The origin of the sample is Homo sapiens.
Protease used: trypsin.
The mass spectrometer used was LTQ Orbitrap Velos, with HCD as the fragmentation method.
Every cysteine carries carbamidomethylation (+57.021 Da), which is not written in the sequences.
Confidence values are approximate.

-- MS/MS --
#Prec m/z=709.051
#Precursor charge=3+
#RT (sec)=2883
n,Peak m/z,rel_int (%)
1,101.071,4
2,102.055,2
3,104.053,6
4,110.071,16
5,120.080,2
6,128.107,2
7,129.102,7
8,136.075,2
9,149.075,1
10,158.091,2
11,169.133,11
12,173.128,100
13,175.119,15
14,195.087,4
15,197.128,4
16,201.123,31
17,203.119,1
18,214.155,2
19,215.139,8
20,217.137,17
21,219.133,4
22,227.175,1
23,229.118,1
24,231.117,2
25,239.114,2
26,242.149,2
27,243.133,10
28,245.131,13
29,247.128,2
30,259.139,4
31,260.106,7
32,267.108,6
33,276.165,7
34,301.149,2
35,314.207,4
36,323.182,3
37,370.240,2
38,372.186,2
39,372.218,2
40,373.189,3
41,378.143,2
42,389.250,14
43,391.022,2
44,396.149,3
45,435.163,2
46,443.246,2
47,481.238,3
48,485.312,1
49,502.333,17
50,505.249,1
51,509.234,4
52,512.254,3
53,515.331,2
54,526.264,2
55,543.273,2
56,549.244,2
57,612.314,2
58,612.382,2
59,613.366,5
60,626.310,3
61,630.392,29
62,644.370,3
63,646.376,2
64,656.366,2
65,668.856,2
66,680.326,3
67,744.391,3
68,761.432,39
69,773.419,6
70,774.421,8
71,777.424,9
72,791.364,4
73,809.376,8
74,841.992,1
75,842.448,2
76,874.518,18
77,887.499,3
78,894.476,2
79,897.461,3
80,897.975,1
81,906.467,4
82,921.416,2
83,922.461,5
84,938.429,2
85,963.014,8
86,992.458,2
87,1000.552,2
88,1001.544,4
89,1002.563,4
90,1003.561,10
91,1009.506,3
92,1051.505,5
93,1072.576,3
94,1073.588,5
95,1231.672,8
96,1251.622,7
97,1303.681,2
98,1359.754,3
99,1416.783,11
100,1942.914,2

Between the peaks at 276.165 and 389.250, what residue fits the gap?
Delta = 113.085; match: leucine or isoleucine (L/I) (residue mass 113.084).

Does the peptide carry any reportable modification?
No, there is none to report.

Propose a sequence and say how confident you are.
SILEEHGKDLEIMQILTR
ID confidence: 99%

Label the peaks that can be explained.
- 101.071: Imm-Q
- 102.055: Imm-E
- 104.053: Imm-M
- 110.071: Imm-H
- 158.091: y1-NH3
- 173.128: a2
- 175.119: y1
- 195.087: HG internal
- 197.128: LT-H2O internal
- 201.123: b2
- 214.155: QI-CO internal
- 215.139: LT internal
- 217.137: IM-CO internal
- 227.175: IL internal
- 229.118: DL internal
- 239.114: EH-CO internal
- 242.149: QI internal
- 243.133: LE internal
- 245.131: IM internal
- 259.139: y2-NH3
- 260.106: MQ internal
- 267.108: EH internal
- 276.165: y2
- 301.149: GKD internal
- 314.207: b3
- 323.182: HGK internal
- 372.218: y3-NH3
- 373.189: IMQ internal
- 389.250: y3
- 396.149: EEH internal
- 443.246: b4
- 485.312: y4-NH3
- 502.333: y4
- 505.249: b9++
- 509.234: LEEH internal
- 612.382: y5-H2O
- 613.366: y5-NH3
- 626.310: b11++
- 630.392: y5
- 761.432: y6
- 777.424: y13++
- 874.518: y7
- 894.476: b8
- 897.461: y15-H2O++
- 906.467: y15++
- 963.014: y16++
- 992.458: b9-NH3
- 1003.561: y8
- 1009.506: b9
- 1231.672: y10
- 1251.622: b11
- 1359.754: y11
- 1416.783: y12

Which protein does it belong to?
Caspase-7 (CASP7, P55210), residues 247 to 264.

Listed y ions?
y1, y2, y3, y4, y5, y6, y7, y8, y10, y11, y12, y13, y15 and y16.

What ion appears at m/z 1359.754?
The signal at m/z 1359.754 is annotated y11: the last 11 residues (KDLEIMQILTR), charge 1+.

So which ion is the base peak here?
The ion at m/z 173.128 is a2, corresponding to the first 2 residues (SI), charge 1+, minus CO.